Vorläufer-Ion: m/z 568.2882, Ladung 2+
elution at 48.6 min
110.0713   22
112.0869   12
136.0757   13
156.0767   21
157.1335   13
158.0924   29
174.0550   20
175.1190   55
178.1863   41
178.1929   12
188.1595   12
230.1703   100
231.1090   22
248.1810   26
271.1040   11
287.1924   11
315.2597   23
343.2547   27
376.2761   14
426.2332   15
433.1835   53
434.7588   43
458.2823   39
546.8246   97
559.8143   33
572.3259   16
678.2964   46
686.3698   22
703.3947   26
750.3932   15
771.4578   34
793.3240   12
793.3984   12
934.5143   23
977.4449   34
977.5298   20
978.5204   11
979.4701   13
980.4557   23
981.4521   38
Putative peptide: [TMT6plex]-LDNNW[Dioxidation]GR
Probability correct: 0.90
Molecular formula: C45[13C]4H75N14[15N]O16 | Precursor error: -0.2 ppm | Cleavages seen: 5 of 6 | Organism: Homo sapiens | Observed mass: 1134.562 Da
Peak identities:
110.0713   22 [?]
112.0869   12 [imm(R-NH3)]
136.0757   13 [?]
156.0767   21 [?]
157.1335   13 [?]
158.0924   29 [y(1)-NH3]
174.0550   20 [?]
175.1190   55 [y(1)]
178.1863   41 [?]
178.1929   12 [?]
188.1595   12 [?]
230.1703   100 [cleaved tag]
231.1090   22 [?]
248.1810   26 [?]
271.1040   11 [?]
287.1924   11 [?]
315.2597   23 [a(1)]
343.2547   27 [b(1)]
376.2761   14 [?]
426.2332   15 [?]
433.1835   53 [y(3)-NH3]
434.7588   43 [?]
458.2823   39 [b(2)]
546.8246   97 [?]
559.8143   33 [?]
572.3259   16 [b(3)]
678.2964   46 [y(5)]
686.3698   22 [b(4)]
703.3947   26 [?]
750.3932   15 [?]
771.4578   34 [?]
793.3240   12 [y(6)]
793.3984   12 [?]
934.5143   23 [?]
977.4449   34 [?]
977.5298   20 [?]
978.5204   11 [?]
979.4701   13 [?]
980.4557   23 [?]
981.4521   38 [?]

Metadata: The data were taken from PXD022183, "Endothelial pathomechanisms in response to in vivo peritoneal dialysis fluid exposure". Taxon: Homo sapiens. Proteolytic enzyme: trypsin. For these measurements the instrument was Q Exactive and fragmentation was done by HCD.